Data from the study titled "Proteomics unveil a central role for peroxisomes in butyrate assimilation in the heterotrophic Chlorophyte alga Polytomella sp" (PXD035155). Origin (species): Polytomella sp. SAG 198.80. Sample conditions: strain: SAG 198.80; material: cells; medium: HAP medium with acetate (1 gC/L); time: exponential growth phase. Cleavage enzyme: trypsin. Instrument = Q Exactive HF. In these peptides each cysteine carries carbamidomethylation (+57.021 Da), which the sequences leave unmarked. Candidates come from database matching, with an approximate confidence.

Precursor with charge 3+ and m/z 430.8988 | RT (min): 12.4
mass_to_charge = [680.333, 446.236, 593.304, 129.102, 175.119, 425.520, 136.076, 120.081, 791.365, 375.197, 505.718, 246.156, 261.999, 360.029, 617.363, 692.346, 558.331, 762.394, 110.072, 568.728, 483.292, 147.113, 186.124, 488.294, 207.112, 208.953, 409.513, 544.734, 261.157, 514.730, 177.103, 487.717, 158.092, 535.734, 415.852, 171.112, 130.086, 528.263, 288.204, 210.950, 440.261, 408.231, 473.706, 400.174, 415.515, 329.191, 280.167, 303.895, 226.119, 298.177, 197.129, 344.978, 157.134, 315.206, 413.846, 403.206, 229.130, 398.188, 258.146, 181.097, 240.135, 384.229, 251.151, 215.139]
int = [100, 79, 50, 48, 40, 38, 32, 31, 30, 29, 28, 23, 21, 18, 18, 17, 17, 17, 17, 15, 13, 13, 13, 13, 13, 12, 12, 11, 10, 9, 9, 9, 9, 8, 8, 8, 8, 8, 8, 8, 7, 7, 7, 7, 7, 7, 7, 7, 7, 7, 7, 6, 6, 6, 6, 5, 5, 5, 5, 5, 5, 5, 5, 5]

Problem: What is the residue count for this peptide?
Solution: It has 12 residues.

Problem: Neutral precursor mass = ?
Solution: Neutral mass: 1289.675 Da; formula: (m/z − 1.00728) × 3.

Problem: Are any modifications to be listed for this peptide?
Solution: None to report.

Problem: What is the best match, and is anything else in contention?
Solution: GKPTVQSFAEAR (very strong, 99%)

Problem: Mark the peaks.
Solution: immonium F (120.081), y1-NH3+ (158.092), y1+ (175.119), b2+ (186.124), y2-NH3+ (229.130), y2+ (246.156), internal PTV-H2O (280.167), internal PTV (298.177), y3+ (375.197), y4+ (446.236), b5+ (483.292), y5+ (593.304), y6+ (680.333), y7-NH3+ (791.365)

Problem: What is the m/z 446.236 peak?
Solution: The peak at m/z 446.236 is the ion y4+, which here means the last 4 residues (AEAR), charge 1+.

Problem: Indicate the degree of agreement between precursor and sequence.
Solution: Expected m/z 430.8982; deviation +1.4 ppm.